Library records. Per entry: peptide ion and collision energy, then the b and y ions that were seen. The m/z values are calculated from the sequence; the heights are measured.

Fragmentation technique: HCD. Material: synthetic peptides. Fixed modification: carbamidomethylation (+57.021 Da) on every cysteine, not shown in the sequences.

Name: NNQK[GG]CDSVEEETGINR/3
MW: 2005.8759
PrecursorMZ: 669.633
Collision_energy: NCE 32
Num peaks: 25
175.119 11 y1
229.093 17 b2
280.661 4 y5^2+
289.162 19 y2
357.152 11 b3
402.246 11 y3
437.677 1 b6^2+
459.267 62 y4
481.193 3 b7^2+
560.315 73 y5
595.249 2 b9^2+
599.290 7 b4
689.358 60 y6
759.320 3 b5
818.400 80 y7
825.873 4 y13^2+
874.347 3 b6
947.443 100 y8
961.379 9 b7
1046.511 12 y9
1060.448 5 b8
1133.543 8 y10
1189.490 2 b9
1248.570 7 y11
1408.601 5 y12

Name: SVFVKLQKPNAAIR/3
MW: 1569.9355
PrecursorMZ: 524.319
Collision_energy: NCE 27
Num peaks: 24
175.119 5 y1
187.108 44 b2
321.190 36 y6^2+
334.176 34 b3
359.240 3 y3
385.238 8 y7^2+
430.277 5 y4
433.245 8 b4
449.267 7 y8^2+
505.809 38 y9^2+
514.319 3 b9^2+
544.320 5 y5
561.340 5 b5
569.856 70 y10^2+
619.391 38 y11^2+
641.373 33 y6
642.377 8 b12^2+
674.424 3 b6
692.925 100 y12^2+
769.468 5 y7
802.482 3 b7
897.526 4 y8
930.577 3 b8
1010.611 3 y9

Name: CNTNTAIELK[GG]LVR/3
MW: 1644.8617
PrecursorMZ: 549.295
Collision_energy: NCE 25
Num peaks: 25
175.119 38 y1
274.187 51 y2
275.081 17 b2
315.208 15 y4^2+
371.750 41 y5^2+
376.129 10 b3
387.271 49 y3
436.272 31 y6^2+
490.171 8 b4
492.814 34 y7^2+
528.332 5 y8^2+
578.856 5 y9^2+
591.219 34 b5
629.409 95 y4
630.306 12 b10^2+
635.878 10 y10^2+
662.256 66 b6
686.401 34 y11^2+
736.382 5 b12^2+
742.493 78 y5
775.340 25 b7
871.536 100 y6
904.383 23 b8
984.620 37 y7
1017.467 12 b9

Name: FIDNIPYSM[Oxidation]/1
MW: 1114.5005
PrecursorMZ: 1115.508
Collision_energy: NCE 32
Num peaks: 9
166.053 4 y1
253.085 46 y2
261.160 10 b2
376.187 6 b3
416.149 13 y3
490.230 19 b4
513.201 100 y4
603.314 10 b5
626.285 3 y5

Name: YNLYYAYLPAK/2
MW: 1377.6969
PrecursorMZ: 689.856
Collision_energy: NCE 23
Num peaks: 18
147.113 3 y1
218.150 2 y2
278.114 100 b2
315.203 45 y3
391.198 52 b3
428.287 12 y4
551.303 3 y9^2+
554.261 12 b4
591.350 13 y5
662.387 31 y6
717.324 3 b5
788.361 3 b6
825.451 68 y7
951.425 2 b7
988.514 51 y8
1064.509 2 b8
1101.598 33 y9
1215.641 5 y10

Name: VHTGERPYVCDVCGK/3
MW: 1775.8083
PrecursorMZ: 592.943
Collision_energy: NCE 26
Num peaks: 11
204.134 3 y2
237.135 32 b2
338.182 4 b3
364.165 3 y3
463.233 4 y4
627.292 1 y10^2+
657.798 4 b11^2+
720.324 17 y12^2+
738.291 1 y6
770.848 100 y13^2+
839.377 3 y14^2+

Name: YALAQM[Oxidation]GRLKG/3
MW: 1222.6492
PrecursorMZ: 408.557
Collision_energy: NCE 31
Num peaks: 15
204.134 15 y2
235.108 66 b2
317.218 6 y3
339.192 6 y6^2+
348.192 4 b3
403.221 36 y7^2+
419.229 3 b4
438.740 100 y8^2+
473.319 3 y4
495.282 79 y9^2+
530.341 46 y5
530.800 43 y10^2+
677.376 51 y6
805.435 26 y7
876.472 31 y8